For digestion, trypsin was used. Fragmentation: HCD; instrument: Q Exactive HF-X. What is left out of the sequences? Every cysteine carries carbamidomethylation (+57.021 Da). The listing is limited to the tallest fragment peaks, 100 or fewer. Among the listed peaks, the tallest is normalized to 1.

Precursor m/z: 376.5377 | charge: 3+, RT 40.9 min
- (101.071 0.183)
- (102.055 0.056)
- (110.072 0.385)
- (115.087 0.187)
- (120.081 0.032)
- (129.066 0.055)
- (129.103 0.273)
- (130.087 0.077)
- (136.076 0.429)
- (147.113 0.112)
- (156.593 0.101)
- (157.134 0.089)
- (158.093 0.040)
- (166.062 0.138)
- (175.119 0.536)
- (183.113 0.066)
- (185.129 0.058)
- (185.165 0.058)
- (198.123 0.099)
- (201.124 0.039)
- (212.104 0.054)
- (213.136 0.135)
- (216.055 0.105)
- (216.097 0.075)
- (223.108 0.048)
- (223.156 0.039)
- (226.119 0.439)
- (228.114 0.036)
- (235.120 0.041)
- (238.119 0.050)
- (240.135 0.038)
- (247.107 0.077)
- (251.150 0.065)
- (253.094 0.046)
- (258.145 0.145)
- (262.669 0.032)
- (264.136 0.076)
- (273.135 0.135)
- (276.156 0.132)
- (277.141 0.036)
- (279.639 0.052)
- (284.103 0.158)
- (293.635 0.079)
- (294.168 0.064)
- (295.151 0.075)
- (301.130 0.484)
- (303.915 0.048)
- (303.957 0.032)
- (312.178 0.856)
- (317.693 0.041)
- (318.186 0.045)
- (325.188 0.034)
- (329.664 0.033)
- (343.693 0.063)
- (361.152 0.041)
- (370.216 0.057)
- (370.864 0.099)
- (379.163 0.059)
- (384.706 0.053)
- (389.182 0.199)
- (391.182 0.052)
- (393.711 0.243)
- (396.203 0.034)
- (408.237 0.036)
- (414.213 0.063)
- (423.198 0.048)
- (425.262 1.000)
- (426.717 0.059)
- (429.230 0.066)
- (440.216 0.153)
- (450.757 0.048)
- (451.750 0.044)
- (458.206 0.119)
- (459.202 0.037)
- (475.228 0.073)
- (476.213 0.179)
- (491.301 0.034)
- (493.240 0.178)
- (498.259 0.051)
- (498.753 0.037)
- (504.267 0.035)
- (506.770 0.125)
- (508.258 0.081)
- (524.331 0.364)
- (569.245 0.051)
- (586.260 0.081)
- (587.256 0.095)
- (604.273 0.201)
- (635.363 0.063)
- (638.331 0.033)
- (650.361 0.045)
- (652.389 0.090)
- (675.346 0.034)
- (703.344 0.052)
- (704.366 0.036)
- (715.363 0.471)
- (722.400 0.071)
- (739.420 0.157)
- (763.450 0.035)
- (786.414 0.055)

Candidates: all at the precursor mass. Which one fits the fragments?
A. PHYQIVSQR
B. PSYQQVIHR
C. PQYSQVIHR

(C)

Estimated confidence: 99%
Ions assigned:
175.119 y1
312.178 y2
156.593 y2 2+
425.262 y3
213.136 y3 2+
524.331 y4
262.669 y4 2+
652.389 y5
739.420 y6
370.216 y6 2+
451.750 y7 2+
226.119 b2
389.182 b3
476.213 b4
604.273 b5
703.344 b6
158.093 y1-NH3
294.168 y2-H2O
295.151 y2-NH3
408.237 y3-NH3
635.363 y5-NH3
318.186 y5-NH3 2+
722.400 y6-NH3
506.770 y8-H2O 2+
458.206 b4-H2O
586.260 b5-H2O
198.123 a2
675.346 a6
370.864 prec-NH3 3+
216.097 internal SQ
223.156 internal IH-CO
251.150 internal IH
361.152 internal QYS-H2O
379.163 internal QYS
101.071 imm Q
110.072 imm H
136.076 imm Y